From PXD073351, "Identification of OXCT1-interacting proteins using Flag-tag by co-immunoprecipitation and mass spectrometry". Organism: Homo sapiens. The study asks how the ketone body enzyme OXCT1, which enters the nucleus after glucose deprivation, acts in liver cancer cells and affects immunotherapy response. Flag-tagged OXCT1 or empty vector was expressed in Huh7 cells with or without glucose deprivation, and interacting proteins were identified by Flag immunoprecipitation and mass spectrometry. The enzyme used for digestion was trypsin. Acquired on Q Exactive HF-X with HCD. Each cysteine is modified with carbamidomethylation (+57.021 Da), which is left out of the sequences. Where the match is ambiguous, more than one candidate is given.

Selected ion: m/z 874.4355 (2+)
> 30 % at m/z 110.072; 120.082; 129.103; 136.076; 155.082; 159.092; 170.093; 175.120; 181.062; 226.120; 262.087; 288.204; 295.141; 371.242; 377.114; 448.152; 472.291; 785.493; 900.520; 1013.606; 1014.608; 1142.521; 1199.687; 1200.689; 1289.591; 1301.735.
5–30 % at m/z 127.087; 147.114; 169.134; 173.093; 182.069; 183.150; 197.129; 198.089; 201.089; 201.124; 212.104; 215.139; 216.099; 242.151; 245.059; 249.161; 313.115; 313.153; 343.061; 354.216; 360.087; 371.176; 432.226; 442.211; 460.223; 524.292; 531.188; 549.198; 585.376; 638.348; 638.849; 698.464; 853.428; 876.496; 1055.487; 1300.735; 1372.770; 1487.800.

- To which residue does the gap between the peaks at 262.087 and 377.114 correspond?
  The distance between the peaks is 115.027, which fits the residue mass of aspartate (D), 115.027.

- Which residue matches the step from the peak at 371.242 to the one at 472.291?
  The spacing of 101.049 matches threonine (T), whose residue mass is 101.048.

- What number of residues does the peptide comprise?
  Residue count: 15.

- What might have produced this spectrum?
  NM(+15.99)DATWLDSLLTPVR
Chance of being right: 0.90

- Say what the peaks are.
  - internal-AT-H2O, 155.082
- immonium W, 159.092
- internal-PV-CO, 169.134
- internal-AT, 173.093
- y1, 175.120
- internal-PV, 197.129
- b2-CH4SO, 198.089
- internal-SL, 201.124
- internal-LT, 215.139
- b2-NH3, 245.059
- b2, 262.087
- b3-CH4SO, 313.115
- y3-NH3, 354.216
- b3-NH3, 360.087
- y3, 371.242
- b3, 377.114
- b4, 448.152
- y4, 472.291
- b5-H2O, 531.188
- b5, 549.198
- y5, 585.376
- y6, 698.464
- y7, 785.493
- y8, 900.520
- y9, 1013.606
- y9 isotope, 1014.608
- y10, 1199.687
- y10 isotope, 1200.689
- y11, 1300.735
- y11 isotope, 1301.735

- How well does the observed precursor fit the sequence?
  Taking 874.4378 as the calculated m/z, the error equals -2.6 ppm.

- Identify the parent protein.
  Interferon regulatory factor 1 (IRF1, P10914), residues 300 to 314.

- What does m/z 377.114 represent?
  The ion at m/z 377.114 is b3, corresponding to the first 3 residues (NMD), charge 1+.